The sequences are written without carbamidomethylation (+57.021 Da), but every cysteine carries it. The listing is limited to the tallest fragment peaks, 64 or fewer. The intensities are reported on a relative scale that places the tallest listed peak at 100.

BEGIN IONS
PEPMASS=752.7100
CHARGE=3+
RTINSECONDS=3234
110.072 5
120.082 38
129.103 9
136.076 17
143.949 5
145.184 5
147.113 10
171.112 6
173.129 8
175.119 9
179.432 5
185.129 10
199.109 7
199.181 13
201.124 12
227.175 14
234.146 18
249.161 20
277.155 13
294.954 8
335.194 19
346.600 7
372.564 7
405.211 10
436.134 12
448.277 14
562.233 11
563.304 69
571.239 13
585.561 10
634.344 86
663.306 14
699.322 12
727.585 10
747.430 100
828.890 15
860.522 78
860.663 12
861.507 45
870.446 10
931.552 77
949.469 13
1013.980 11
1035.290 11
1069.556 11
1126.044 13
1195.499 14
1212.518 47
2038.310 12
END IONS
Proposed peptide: YIQSTGSSDDSALALLADITSK
Probability correct: 0.90
Molecular formula: C96H158N24O38
Monoisotopic mass: 2255.1169 Da
Explained intensity: 62%
Source protein: Zinc finger protein 131 (ZNF131, P52739)
Location: 199-220
Explained peaks:
mz,ion
129.10,y1-H2O
136.08,immonium Y
147.11,y1
185.13,int AL
199.18,int LL-CO
227.18,int LL
234.15,y2
249.16,a2
277.16,b2
335.19,y3
405.21,b3
448.28,y4
563.30,y5
634.34,y6
747.43,y7
860.52,y8
931.55,y9
1212.52,b12

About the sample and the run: The sample is from Homo sapiens. Protein cleavage by trypsin. Fragmented by HCD.